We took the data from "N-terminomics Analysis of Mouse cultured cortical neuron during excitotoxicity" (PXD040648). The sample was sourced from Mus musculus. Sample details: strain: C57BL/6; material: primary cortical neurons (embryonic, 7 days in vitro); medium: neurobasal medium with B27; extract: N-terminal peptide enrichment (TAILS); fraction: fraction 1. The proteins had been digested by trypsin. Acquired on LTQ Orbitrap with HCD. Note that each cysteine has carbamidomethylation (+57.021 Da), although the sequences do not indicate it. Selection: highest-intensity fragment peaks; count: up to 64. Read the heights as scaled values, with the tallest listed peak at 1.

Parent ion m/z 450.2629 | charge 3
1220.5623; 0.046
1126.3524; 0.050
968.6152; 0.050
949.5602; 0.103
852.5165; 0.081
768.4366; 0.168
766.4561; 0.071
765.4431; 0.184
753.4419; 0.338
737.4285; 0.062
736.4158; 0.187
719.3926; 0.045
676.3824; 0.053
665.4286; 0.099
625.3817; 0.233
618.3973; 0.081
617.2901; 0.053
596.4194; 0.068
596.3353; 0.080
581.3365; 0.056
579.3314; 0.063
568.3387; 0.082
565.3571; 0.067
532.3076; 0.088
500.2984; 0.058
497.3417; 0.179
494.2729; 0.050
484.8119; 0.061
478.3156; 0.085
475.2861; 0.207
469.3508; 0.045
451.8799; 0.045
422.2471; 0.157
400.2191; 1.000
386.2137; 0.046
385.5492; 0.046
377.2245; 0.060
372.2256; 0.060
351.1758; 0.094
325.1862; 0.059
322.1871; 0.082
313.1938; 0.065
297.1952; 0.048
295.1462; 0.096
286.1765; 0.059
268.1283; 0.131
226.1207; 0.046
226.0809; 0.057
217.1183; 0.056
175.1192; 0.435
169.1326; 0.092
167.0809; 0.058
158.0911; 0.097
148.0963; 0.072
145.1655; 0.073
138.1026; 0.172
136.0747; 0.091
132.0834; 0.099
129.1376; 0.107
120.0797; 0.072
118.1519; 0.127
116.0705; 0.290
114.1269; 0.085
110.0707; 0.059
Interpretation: K[+28.0313]ENPVQFK[+28.0313]FR, 0.75 / [+28.0313]-KENPVQFK[+28.0313]FR, 0.10
The fragments leave the site open.
Protein: Ezrin (Ezr, P26040)
Species: Mus musculus
Fragment annotation for the first candidate: {"F immonium": 120.0797, "a1": 129.1376, "y1-NH3": 158.0911, "y1": 175.1192, "b2": 286.1765, "y4++": 313.1938, "y2": 322.1871, "internal-PVQ": 325.1862, "a3": 372.2256, "y5++": 377.2245, "b3": 400.2191, "y7++": 475.2861, "y3": 478.3156, "y8++": 532.3076, "internal-QFK[+28.0313]F": 579.3314, "b5": 596.3353, "y4": 625.3817, "y5-NH3": 736.4158, "y5": 753.4419, "y6": 852.5165, "y7": 949.5602}